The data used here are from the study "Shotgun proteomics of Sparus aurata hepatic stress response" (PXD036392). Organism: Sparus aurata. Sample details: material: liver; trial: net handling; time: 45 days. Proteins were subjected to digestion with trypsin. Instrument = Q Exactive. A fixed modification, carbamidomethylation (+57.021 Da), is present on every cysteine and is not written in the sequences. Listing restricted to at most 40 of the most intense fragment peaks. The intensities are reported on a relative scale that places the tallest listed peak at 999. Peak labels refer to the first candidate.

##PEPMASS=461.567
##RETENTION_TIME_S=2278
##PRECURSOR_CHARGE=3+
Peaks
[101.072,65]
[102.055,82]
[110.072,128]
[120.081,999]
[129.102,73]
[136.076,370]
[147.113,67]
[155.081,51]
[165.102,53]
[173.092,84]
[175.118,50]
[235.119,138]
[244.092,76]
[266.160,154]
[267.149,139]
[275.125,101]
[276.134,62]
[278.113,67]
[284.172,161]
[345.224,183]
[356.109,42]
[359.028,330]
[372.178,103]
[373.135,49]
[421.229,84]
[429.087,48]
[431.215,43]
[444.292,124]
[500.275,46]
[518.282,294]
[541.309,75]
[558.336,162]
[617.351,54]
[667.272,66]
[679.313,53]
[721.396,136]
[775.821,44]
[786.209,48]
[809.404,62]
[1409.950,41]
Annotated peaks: 120.081 = imm(F), 518.282 = y4, 284.172 = y2, 266.160 = y2-H2O, 267.149 = a2, 110.072 = imm(H), 372.178 = int(PHH), 421.229 = y3, 102.055 = imm(E), 129.102 = y1-H2O, 147.113 = y1, 667.272 = b5, 101.072 = imm(Q), 617.351 = y5, 373.135 = int(QDE), 500.275 = y4-H2O
First choice: FFQDEVVPHHK
Conf.: 0.99
Modified residues: none
Elemental formula: C65H91N17O17
Calculated monoisotopic mass: 1381.6779 Da
Cleavages seen: 6 of 10
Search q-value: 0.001
Protein match: Long-chain specific acyl-CoA dehydrogenase, mitochondrial (ACADL, A0A671WYB1)
Order not shown by the fragments: F1-E5